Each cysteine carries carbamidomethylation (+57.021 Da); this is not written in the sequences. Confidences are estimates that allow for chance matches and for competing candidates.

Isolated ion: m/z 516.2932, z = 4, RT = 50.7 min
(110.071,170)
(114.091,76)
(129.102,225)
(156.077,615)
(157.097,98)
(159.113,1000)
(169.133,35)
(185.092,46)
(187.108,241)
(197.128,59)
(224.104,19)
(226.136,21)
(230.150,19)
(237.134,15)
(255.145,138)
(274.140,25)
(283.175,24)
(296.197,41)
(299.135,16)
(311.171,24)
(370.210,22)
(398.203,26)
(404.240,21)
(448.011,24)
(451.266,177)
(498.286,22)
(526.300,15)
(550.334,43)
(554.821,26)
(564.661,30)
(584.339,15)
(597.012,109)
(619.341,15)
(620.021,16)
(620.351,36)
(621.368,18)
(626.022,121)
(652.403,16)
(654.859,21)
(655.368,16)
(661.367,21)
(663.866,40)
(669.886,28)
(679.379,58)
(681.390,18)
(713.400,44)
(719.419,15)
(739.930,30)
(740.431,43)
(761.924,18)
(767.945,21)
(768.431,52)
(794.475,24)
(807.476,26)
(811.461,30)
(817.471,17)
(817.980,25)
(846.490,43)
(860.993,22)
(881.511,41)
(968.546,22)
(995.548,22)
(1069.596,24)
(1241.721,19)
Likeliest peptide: SVSPGGVKLEISTKEVPVVH, 0.99
Modifications: none; Molecular formula: C92H156N24O29; Calculated monoisotopic mass: 2061.1470 Da; Precursor mass error: -1.6 ppm; Explained intensity: 83%; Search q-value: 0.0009; Protein: Band 4.1-like protein 3 (EPB41L3, Q9Y2J2); Location: 960-979; Organism: Homo sapiens; Residues whose order the peaks leave open: S1-V2, G6-V7, K8-L9, S12-T13, P17-V18
Labelled peaks: 110.071 (imm H) | 129.102 (int GV-CO) | 156.077 (y1) | 157.097 (int GV) | 159.113 (a2) | 169.133 (int VP-CO) | 185.092 (int SP) | 187.108 (b2) | 197.128 (int VP) | 226.136 (y4++) | 230.150 (int TK) | 237.134 (y2-H2O) | 255.145 (y2) | 274.140 (b3) | 296.197 (int VPV) | 299.135 (int SPGG) | 311.171 (int PGGV) | 404.240 (y7++) | 448.011 (y17++++) | 451.266 (y4) | 498.286 (y9++) | 550.334 (y5) | 554.821 (y10++) | 564.661 (y16+++) | 597.012 (y17+++) | 619.341 (y11++) | 626.022 (y18+++) | 661.367 (y6-H2O) | 679.379 (y6) | 739.930 (y13++) | 740.431 (y13++ isotope) | 807.476 (y7) | 817.980 (y15++) | 846.490 (y16++) | 995.548 (y9)

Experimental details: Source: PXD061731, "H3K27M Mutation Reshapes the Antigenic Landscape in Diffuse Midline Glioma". The sample comes from Homo sapiens. Conditions of this sample: strain: BT245; material: cells; genotype: H3K27M knockout (mutant H3F3A allele disrupted); health: diffuse midline glioma, H3K27-altered; treatment: untreated; medium: tumour stem medium; extract: HLA class I immunoprecipitation (W6/32). Take into account that no protease digestion was applied to these peptides. Instrument: Orbitrap Exploris 480; fragmentation: HCD.